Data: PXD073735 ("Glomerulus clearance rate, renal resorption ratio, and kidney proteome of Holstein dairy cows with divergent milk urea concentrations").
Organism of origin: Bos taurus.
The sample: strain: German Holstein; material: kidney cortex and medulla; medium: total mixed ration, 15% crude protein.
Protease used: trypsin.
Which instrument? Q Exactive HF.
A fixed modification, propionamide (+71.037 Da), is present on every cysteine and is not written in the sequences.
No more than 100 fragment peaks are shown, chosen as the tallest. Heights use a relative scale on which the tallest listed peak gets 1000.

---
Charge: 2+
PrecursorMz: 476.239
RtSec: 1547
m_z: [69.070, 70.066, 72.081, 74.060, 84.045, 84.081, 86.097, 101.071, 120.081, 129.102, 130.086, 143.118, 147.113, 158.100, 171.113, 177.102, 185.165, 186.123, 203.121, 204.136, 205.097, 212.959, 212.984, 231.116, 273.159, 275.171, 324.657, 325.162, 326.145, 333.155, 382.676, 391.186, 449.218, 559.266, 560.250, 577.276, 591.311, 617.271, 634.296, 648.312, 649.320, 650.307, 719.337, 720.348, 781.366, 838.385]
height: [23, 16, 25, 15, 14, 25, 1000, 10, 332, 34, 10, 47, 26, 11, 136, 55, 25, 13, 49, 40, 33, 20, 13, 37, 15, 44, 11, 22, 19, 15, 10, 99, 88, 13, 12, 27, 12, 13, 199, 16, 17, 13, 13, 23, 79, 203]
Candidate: IGFGQCAGK, confident
PTMs: only the fixed ones; Chemical formula: C41H66N12O12S; Intensity explained: 86%; Bonds covered: 8 of 8; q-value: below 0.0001; Protein match: Fumarylacetoacetase (FAH, A5PKH3); Protein's organism: Bos taurus; Residues whose order the peaks leave open: none
What each peak is:
  84.045 immonium Q-NH3
  84.081 immonium K-NH3
  86.097 immonium L/I
  101.071 immonium Q
  120.081 immonium F
  129.102 y1-H2O
  130.086 y1-NH3
  143.118 a2
  147.113 y1
  171.113 b2
  177.102 int. GF-CO
  186.123 y2-H2O
  204.136 y2
  205.097 int. GF
  275.171 y3
  333.155 int. FGQ
  382.676 y7-NH3 2+
  391.186 y7 2+
  449.218 y4
  560.250 y5-NH3
  577.276 y5
  617.271 y6-NH3
  634.296 y6
  781.366 y7
  838.385 y8